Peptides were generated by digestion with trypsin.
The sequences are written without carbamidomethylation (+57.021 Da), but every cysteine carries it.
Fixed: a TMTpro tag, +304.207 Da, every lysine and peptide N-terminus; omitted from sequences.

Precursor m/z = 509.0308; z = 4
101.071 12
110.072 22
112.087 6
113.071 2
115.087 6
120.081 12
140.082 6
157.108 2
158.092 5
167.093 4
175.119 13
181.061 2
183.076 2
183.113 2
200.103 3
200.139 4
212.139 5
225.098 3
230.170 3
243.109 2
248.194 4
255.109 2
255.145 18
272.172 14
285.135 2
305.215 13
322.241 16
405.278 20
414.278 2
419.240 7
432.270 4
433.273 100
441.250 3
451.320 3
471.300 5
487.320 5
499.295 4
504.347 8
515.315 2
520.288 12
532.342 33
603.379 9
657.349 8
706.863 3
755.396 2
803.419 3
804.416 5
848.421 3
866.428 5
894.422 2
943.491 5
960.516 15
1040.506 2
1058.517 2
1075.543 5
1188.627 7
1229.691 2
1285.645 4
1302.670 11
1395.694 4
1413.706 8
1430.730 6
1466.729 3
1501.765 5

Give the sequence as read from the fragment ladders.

The precursor appears at m/z 509.0308 with charge 4+; its neutral mass is 2032.094 Da.

y-ion series, C-terminus onward, starting at 19.018 (water plus a proton):
y1 175.119: +156.101 = R
y2 272.172: +97.053 = P
y3 419.240: +147.068 = F
y4 520.288: +101.048 = T
y5 657.349: +137.061 = H
y6 804.416: +147.067 = F
y7 960.516: +156.100 = R
y8 1075.543: +115.027 = D
y9 1188.627: +113.084 = L/I
y10 1302.670: +114.043 = N
y11 1430.730: +128.060 = Q
y12 1501.765: +71.035 = A
Step from the final y ion to the whole peptide (MH+): 531.34 = possibly A + R, or L/I + N, or Q + V, after taking off the terminal +304.21 (order not shown)

b ladder (N-terminus first), start = proton (1.007):
b1 433.273: +432.266 = Q with the terminal +304.21
b2 532.342: +99.069 = V
b3 603.379: +71.037 = A
b? 1229.691: +626.312 = unidentified residues

matched_peptide = QVAQNLDRFHTFPR; calculated_mass = 2032.093 Da. The steps do not tell L from I, so the letters chosen there are not shown by the ladders.

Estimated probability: 0.99
Fragment assignments: 175.119 (y1); 272.172 (y2); 419.240 (y3); 520.288 (y4); 657.349 (y5); 804.416 (y6); 960.516 (y7); 1075.543 (y8); 1188.627 (y9); 1302.670 (y10); 1430.730 (y11); 1501.765 (y12); 433.273 (b1); 532.342 (b2); 603.379 (b3); 1229.691 (b8); 157.108 (y1-H2O); 158.092 (y1-NH3); 255.145 (y2-NH3); 943.491 (y7-NH3); 1058.517 (y8-NH3); 1285.645 (y10-NH3); 1413.706 (y11-NH3); 706.863 (y11-H2O^2); 515.315 (b2-NH3); 405.278 (a1); 504.347 (a2); 200.103 (internal AQ); 243.109 (internal QN); 285.135 (internal FH); 101.071 (Q immonium); 110.072 (H immonium); 112.087 (R-NH3 immonium); 120.081 (F immonium); 305.215 (cleaved tag)